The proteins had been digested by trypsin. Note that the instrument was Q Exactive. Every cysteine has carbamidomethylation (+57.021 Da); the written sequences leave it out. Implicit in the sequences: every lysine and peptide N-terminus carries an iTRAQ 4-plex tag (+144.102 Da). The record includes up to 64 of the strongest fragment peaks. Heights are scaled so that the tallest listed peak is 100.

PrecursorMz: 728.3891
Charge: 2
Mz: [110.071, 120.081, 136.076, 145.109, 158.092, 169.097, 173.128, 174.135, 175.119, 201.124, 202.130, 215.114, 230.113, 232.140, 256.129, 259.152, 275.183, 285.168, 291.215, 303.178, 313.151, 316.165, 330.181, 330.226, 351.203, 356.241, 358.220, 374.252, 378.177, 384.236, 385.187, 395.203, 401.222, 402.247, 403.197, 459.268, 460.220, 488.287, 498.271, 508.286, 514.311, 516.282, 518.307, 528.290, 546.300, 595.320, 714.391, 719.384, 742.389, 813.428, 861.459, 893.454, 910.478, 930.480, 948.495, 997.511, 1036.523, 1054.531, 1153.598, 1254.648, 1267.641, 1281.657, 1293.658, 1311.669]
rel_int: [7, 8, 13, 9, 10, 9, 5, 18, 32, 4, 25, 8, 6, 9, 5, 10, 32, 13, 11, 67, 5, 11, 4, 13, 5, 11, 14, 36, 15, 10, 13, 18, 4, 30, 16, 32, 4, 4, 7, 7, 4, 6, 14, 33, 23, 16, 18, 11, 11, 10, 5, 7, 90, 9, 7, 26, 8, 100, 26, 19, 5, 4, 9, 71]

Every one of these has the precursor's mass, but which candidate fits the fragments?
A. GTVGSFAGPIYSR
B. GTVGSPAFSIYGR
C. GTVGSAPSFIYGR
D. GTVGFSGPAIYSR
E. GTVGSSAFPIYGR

B. Matched b and y fragment ions: 12 for A, 21 for B, 18 for C, 10 for D and 16 for E.

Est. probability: 0.99
What each peak is:
y1: 175.119
y2: 232.140
y3: 395.203
y4: 508.286
y5: 595.320
y6: 742.389
y7: 813.428
y8: 910.478
y9: 997.511
y10: 1054.531
y11: 1153.598
y12: 1254.648
b1: 202.130
b2: 303.178
b3: 402.247
b4: 459.268
b5: 546.300
b7: 714.391
b8: 861.459
b9: 948.495
b12: 1281.657
y1-NH3: 158.092
y2-NH3: 215.114
y3-NH3: 378.177
y8-NH3: 893.454
y10-H2O: 1036.523
b2-H2O: 285.168
b3-H2O: 384.236
b5-H2O: 528.290
b9-H2O: 930.480
a1: 174.135
a2: 275.183
a3: 374.252
a5: 518.307
p-H2O++: 719.384
internal PA: 169.097
internal TV-CO: 173.128
internal TV: 201.124
internal SPA: 256.129
internal GSPA: 313.151
internal PAF: 316.165
internal SPAF: 403.197
internal PAFSI: 516.282
immonium F: 120.081
immonium Y: 136.076
tag ion: 145.109